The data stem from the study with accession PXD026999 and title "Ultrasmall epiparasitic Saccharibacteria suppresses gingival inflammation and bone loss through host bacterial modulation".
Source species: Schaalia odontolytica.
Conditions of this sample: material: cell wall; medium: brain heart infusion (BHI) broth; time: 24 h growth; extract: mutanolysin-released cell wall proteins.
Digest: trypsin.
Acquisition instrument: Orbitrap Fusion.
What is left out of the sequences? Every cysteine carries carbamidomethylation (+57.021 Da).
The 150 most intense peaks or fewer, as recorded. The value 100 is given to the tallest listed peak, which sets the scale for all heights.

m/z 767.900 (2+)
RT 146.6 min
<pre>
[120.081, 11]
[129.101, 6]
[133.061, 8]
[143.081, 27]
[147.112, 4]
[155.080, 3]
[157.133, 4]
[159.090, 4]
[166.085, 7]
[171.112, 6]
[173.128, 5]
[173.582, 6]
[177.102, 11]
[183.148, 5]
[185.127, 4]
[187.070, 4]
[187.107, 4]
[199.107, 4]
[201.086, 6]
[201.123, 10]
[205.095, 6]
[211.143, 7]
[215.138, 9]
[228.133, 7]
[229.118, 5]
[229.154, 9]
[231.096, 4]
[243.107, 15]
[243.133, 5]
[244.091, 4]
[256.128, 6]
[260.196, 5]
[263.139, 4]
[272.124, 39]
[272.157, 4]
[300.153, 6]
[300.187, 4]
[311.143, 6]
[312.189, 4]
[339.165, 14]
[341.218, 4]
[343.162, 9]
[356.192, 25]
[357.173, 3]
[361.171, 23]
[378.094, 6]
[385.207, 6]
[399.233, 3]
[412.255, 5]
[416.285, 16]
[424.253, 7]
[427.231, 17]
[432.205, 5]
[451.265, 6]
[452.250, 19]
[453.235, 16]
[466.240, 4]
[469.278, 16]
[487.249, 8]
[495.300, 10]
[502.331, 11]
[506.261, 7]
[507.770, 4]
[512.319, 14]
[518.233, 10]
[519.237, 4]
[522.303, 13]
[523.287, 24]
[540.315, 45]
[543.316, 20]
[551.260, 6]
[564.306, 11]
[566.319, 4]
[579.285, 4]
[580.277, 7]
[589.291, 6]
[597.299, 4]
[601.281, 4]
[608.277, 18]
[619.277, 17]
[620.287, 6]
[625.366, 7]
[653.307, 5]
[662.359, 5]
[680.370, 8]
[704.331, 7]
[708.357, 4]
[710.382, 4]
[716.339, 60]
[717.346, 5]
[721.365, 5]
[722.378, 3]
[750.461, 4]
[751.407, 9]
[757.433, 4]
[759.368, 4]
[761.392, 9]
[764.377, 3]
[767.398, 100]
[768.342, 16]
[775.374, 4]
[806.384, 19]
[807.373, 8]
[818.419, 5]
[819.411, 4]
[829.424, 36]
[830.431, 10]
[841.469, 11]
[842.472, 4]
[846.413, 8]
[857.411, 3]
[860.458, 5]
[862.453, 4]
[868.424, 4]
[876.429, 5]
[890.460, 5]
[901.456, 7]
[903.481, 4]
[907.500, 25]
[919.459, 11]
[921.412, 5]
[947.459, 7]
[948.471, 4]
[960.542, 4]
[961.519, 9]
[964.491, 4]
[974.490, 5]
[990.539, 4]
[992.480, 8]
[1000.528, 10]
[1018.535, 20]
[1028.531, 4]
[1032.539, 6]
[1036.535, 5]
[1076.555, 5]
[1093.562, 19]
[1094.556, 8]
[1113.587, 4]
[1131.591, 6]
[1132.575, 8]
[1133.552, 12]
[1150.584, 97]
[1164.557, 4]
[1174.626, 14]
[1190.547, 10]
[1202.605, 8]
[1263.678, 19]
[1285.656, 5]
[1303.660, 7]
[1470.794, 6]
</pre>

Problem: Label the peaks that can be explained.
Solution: 133.061 [y1]; 543.316 [y5]; 680.370 [y6]; 751.407 [y7]; 907.500 [y9]; 1036.535 [y10]; 1093.562 [y11]; 1150.584 [y12]; 1263.678 [y13]; 143.081 [b2]; 272.124 [b3]; 385.207 [b4]; 992.480 [b11]; 1202.605 [b13]; 1303.660 [b14]; 662.359 [y6-H2O]; 1018.535 [y10-H2O]; 1132.575 [y12-H2O]; 1133.552 [y12-NH3]; 1285.656 [b14-H2O]; 1174.626 [a13]; 228.133 [LGG internal]; 244.091 [GGE internal]; 300.153 [ELG internal]; 312.189 [PIT internal]; 343.162 [GEGV internal]; 1094.556 [y11 iso1]

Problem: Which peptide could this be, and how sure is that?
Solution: AAELGGEGVAHPITVN (confidence 99%)